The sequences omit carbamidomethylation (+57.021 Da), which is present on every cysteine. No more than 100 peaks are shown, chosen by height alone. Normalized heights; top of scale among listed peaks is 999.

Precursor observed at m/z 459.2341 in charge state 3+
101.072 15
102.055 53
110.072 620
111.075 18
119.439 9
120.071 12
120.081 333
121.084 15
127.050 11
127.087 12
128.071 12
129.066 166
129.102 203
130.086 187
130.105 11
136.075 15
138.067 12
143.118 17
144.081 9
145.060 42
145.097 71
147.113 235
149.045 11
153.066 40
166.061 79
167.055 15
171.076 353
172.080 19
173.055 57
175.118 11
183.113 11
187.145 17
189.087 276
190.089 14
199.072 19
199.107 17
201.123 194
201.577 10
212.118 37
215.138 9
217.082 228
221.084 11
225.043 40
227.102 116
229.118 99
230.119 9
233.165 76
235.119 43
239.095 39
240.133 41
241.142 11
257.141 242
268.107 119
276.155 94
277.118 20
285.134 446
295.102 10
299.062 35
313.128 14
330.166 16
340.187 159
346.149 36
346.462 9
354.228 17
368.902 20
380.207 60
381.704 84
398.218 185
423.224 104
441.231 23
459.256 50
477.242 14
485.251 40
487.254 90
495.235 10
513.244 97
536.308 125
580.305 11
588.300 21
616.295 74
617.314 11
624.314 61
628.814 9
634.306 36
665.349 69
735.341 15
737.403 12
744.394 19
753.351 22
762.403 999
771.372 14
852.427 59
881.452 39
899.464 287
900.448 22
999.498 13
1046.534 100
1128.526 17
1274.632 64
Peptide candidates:
  TDIFHPELFEK: 99%
PTMs: none | Theoretical neutral mass: 1374.6820 Da | Explained intensity: 75% | Termini: one end was not made by the enzyme | Residues whose order the peaks leave open: none
Ion assignments: 102.06 [imm(E)] | 110.07 [imm(H)] | 111.08 [imm(H) M+1] | 120.08 [imm(F)] | 121.08 [imm(F) M+1] | 129.10 [y1-H2O] | 130.09 [y1-NH3] | 130.11 [y1-H2O M+1] | 147.11 [y1] | 189.09 [a2] | 190.09 [a2 M+1] | 199.07 [b2-H2O] | 199.11 [internal-PE-CO] | 201.12 [internal-DI-CO] | 212.12 [y3++] | 217.08 [b2] | 227.10 [internal-PE] | 229.12 [internal-DI] | 230.12 [internal-DI M+1] | 235.12 [internal-HP] | 257.14 [internal-FH-CO] | 276.16 [y2] | 277.12 [internal-FE] | 285.13 [internal-FH] | 330.17 [b3] | 340.19 [internal-PEL] | 381.70 [y6++] | 398.22 [internal-IFH] | 423.22 [y3] | 441.23 [y7-H2O++] | 477.24 [b4] | 487.25 [internal-PELF] | 513.24 [internal-DIFH] | 536.31 [y4] | 580.31 [y9++] | 616.30 [internal-PELFE] | 628.81 [y10-H2O++] | 665.35 [y5] | 744.39 [y6-H2O] | 762.40 [y6] | 881.45 [y7-H2O] | 899.46 [y7] | 1046.53 [y8] | 1274.63 [y10]

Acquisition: Sampled organism(s): Verticillium dahliae JR2. The proteins underwent trypsin digestion. The instrument used was Q Exactive HF. Fragment m/z values are singly charged equivalents where a charge could be assigned, and as recorded otherwise.